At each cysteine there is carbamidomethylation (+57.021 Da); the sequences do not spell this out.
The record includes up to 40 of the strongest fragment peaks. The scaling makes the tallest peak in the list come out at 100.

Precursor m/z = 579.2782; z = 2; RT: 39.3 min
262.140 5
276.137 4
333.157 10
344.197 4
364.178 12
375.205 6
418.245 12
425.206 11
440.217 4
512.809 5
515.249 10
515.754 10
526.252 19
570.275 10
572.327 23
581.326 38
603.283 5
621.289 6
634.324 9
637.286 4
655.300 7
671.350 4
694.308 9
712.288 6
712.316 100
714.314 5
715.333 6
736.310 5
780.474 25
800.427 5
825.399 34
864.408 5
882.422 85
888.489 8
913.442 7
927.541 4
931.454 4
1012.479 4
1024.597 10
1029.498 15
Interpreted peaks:
262.14: y2
276.14: b3
333.16: b4
375.21: int. FGLG
425.21: y3
515.25: y9^2
515.75: y9^2 13C
526.25: y4
570.28: precursor-18^2
637.29: y5-18
655.30: y5
694.31: y6-18
712.32: y6
825.40: y7
864.41: y8-18
882.42: y8
1029.50: y9
Ranking:
1. GAFGLGETYDK (prob. 99%)
Matched intensity: 62%; Bond coverage: 8 of 10; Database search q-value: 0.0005; Observed mass: 1156.542 Da; Residues the ladder does not order: G1-A2, D10-K11

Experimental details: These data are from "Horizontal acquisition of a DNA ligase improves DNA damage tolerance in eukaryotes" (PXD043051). This sample is of Adineta vaga origin. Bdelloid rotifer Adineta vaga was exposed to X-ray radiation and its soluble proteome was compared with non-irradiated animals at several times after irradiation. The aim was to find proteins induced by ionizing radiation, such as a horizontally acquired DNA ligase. Recorded for this sample: material: whole animal soluble protein extract. The digestion used trypsin. Which instrument? timsTOF Pro.